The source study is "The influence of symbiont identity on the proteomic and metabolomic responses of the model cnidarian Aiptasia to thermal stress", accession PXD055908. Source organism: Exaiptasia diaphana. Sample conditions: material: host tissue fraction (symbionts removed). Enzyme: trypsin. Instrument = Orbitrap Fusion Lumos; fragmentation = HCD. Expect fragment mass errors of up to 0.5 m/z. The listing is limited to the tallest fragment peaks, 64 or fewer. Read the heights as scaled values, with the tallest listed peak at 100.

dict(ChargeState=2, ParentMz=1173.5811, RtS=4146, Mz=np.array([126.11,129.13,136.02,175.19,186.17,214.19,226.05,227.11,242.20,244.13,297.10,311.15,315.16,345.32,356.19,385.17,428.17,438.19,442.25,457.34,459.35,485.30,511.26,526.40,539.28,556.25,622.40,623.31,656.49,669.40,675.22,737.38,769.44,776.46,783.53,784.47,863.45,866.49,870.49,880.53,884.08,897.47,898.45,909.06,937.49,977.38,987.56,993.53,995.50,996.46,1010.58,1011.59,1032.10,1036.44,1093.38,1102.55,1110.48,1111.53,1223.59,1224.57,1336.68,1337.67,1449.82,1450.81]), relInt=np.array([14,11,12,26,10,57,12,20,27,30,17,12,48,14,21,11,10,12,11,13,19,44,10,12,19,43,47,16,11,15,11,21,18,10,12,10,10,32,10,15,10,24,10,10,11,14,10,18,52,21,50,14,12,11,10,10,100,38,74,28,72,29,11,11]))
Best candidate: [+57.0215]-AINEALNNLLIDEEDYNGLR 0.85
Mods: carbamidomethylation on the N-terminus
Error: -1.0 ppm
Cleavages seen: 18 of 19
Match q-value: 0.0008
Residues the ladder does not order: G18-L19
Peak identities: b1+ 129.13 | imm Y 136.02 | y1+ 175.19 | a2+ 214.19 | b2+ 242.20 | y3+ 345.32 | b3+ 356.19 | y4-NH3+ 442.25 | a4+ 457.34 | y4+ 459.35 | b4+ 485.30 | b5-NH3+ 539.28 | b5+ 556.25 | y5+ 622.40 | y5+ 13C 623.31 | b6+ 669.40 | y6+ 737.38 | b7+ 783.53 | y7+ 866.49 | b8-NH3+ 880.53 | b8+ 897.47 | b8+ 13C 898.45 | b9-NH3+ 993.53 | y8+ 995.50 | y8+ 13C 996.46 | b9+ 1010.58 | b9+ 13C 1011.59 | y9+ 1110.48 | y9+ 13C 1111.53 | y10+ 1223.59 | y10+ 13C 1224.57 | y11+ 1336.68 | y11+ 13C 1337.67 | y12+ 1449.82 | y12+ 13C 1450.81